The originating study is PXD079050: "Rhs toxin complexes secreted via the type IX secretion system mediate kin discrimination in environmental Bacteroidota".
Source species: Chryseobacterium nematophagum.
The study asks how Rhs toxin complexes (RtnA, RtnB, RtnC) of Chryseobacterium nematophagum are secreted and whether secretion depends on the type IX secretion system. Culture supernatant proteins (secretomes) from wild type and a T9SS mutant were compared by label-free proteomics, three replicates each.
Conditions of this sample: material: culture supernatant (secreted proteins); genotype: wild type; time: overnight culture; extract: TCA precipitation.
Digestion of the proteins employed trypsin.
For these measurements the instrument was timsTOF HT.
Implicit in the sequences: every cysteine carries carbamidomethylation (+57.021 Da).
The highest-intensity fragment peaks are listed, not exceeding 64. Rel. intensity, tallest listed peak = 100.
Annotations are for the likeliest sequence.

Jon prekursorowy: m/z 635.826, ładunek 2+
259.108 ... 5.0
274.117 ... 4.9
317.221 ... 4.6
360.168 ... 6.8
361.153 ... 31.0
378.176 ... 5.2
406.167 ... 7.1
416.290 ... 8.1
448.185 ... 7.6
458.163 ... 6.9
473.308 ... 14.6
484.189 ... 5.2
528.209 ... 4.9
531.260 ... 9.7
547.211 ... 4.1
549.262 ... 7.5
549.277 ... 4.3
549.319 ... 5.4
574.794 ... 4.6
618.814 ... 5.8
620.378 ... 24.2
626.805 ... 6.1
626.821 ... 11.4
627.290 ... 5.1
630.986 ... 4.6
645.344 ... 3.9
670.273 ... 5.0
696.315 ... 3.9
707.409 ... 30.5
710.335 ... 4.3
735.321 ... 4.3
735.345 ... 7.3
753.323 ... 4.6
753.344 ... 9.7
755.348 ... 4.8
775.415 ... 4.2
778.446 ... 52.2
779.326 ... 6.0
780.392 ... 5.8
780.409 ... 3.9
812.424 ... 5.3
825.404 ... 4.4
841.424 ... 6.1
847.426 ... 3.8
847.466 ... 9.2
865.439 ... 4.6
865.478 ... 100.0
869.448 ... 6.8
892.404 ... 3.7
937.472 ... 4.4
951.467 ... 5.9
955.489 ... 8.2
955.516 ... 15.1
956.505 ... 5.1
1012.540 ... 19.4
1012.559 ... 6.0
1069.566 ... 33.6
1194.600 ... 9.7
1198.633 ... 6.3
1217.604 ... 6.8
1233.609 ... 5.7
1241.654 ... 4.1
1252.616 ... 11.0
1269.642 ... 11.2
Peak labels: 317.221 y3 +IGK; 416.290 y4 +V; 473.308 y5 +G; 620.378 y6 +F; 707.409 y7 +S; 778.446 y8 +A; 865.478 y9 +S; 1012.540 y10 +F; 1069.566 y11 +G; 259.108 b3 +SNG; 406.167 b4 +F; 847.466 y9-H2O; 547.211 b6-NH3; 378.176 a4; 626.821 prec-H2O^2+
Putative peptide: SNGFSASFGVIGK (99%)
PTMs: none | Formula: C57H87N15O18 | Calculated mass: 1269.6354 Da | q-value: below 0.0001